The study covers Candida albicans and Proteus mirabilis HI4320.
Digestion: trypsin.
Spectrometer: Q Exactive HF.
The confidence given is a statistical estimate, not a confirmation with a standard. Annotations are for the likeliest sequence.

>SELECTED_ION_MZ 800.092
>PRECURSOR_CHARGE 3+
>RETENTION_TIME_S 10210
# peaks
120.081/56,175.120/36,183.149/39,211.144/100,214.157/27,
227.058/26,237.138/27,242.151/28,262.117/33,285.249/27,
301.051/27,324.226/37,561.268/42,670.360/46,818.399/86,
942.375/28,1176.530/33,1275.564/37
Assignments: 120.081: immonium F, 175.120: y1, 183.149: int LP-CO, 211.144: int LP, 214.157: a2, 242.151: b2, 561.268: y4, 670.360: b6-NH3, 818.399: y7, 1176.530: y10, 1275.564: y11
Call: QLAFNILPLLVDNEGSIQEER [highly likely, 90%]
Modified residues: none
Formula: C106H172N28O35
Calculated monoisotopic mass: 2397.2540 Da
Bond coverage: 6 of 20
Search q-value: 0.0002
Source protein: Aspartate-semialdehyde dehydrogenase (usg, B4EZF8)
Taxon: Proteus mirabilis